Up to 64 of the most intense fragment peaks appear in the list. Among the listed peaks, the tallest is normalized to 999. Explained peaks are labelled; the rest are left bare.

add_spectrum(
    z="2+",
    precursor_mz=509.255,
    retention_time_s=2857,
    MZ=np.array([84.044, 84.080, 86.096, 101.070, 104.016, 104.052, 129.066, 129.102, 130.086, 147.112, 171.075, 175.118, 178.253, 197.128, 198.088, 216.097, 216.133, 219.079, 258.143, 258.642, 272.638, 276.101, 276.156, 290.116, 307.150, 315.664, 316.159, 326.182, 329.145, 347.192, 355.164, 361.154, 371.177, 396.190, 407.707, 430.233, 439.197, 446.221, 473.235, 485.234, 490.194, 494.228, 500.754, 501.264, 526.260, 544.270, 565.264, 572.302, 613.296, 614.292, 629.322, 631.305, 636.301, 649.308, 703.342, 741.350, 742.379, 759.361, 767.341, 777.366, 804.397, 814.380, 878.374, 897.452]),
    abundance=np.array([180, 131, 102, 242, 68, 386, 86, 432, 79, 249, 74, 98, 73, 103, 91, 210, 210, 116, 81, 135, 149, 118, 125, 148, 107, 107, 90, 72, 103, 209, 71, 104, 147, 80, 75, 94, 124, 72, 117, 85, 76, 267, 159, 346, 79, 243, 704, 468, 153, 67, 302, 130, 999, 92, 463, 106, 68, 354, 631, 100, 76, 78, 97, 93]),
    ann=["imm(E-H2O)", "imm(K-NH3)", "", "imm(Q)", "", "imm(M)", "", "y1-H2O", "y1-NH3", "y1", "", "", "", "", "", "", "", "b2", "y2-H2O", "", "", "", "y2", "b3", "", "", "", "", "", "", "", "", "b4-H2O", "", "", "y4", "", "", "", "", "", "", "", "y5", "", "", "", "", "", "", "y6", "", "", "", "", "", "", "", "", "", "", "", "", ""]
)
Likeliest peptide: M(+15.99)AAVQAPGEK (99%)
Monoisotopic mass: 1016.4961 Da

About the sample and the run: Sample details: organism: Saccharomyces cerevisiae. Proteolysis was carried out with trypsin. Tandem mass spectra were obtained by HCD.